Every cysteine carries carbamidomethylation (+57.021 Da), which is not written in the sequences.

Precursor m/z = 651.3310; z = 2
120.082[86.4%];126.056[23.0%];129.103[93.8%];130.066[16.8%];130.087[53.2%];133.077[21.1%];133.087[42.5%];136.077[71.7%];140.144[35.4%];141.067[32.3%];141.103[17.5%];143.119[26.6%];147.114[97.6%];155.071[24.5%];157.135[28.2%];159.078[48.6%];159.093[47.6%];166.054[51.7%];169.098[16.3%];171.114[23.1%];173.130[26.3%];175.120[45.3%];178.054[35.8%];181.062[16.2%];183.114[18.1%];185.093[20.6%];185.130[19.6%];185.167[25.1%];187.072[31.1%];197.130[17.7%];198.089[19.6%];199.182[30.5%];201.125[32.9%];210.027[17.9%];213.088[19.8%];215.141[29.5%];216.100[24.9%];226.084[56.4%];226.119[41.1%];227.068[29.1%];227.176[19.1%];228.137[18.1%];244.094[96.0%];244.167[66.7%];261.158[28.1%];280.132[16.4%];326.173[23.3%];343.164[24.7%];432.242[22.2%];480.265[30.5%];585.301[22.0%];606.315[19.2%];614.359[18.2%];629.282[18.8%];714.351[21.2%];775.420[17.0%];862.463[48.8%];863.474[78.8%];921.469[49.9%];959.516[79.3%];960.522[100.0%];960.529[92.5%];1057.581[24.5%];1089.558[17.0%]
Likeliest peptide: QDVPSSLEDALK (0.90)
Theoretical neutral mass: 1300.6511 Da; Precursor error: -2.8 ppm; Protein: Kinetochore-associated protein 1 (KNTC1, P50748); Taxon: Homo sapiens; Stretches of unproven order: Q1-D2, S6-L11
Labelled peaks: 129.10 y1-H2O, 130.09 y1-NH3, 147.11 y1, 216.10 a2, 226.08 b2-H2O, 227.07 b2-NH3, 244.09 b2, 343.16 b3, 480.27 y9++, 629.28 internal-PSSLED, 775.42 y7, 862.46 y8, 959.52 y9

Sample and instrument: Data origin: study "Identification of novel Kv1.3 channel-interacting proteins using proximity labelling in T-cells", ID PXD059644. Biological source: Homo sapiens. Experimental condition: strain: Jurkat clone E6-1; material: cells; medium: RPMI-1640 with 10% FBS. Proteins were subjected to digestion with trypsin. For these measurements the instrument was Q Exactive. Note that fragments of known charge are reported as if singly charged.